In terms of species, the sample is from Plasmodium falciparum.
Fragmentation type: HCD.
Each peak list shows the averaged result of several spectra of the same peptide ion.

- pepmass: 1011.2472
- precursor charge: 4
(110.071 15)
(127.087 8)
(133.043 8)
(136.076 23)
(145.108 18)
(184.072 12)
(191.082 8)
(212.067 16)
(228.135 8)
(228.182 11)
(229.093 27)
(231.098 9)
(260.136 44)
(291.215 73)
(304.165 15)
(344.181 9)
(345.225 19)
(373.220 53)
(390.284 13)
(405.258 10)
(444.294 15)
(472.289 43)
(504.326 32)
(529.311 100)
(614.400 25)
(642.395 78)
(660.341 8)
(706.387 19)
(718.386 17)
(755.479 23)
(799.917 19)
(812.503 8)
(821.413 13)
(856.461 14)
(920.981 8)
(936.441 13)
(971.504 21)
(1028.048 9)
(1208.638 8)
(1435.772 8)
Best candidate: [iTRAQ4plex]-DIVGLLGC[Carbamidomethyl]NNNNNNDSEITELYVQK[iTRAQ4plex]DDSDNVK[iTRAQ4plex], probability 99%
Modifications: an iTRAQ 4-plex tag on the N-terminus, carbamidomethylation on C8, an iTRAQ 4-plex tag on K25 and an iTRAQ 4-plex tag on K32; Calculated mass: 4040.9599 Da
Ion assignments: 291.215 [y1 +K[iTRAQ4plex]]; 390.284 [y2 +V]; 504.326 [y3 +N]; 706.387 [y5 +SD]; 821.413 [y6 +D]; 936.441 [y7 +D]; 1208.638 [y8 +K[iTRAQ4plex]]; 1435.772 [y10 +VQ]; 718.386 [y10^2]; 799.917 [y11^2 +Y]; 856.461 [y12^2 +L]; 920.981 [y13^2 +E]; 971.504 [y14^2 +T]; 1028.048 [y15^2 +I]; 260.136 [b1 +[iTRAQ4plex]-D]; 373.220 [b2 +I]; 472.289 [b3 +V]; 529.311 [b4 +G]; 642.395 [b5 +L]; 755.479 [b6 +L]; 812.503 [b7 +G]; 660.341 [y9-NH3^2]; 345.225 [a2]; 444.294 [a3]; 614.400 [a5]; 228.135 [int VQ]; 229.093 [int NN]; 231.098 [int TE]; 344.181 [int EIT]; 133.043 [immonium C(cam)]; 136.076 [immonium Y]; 145.108 [whole tag]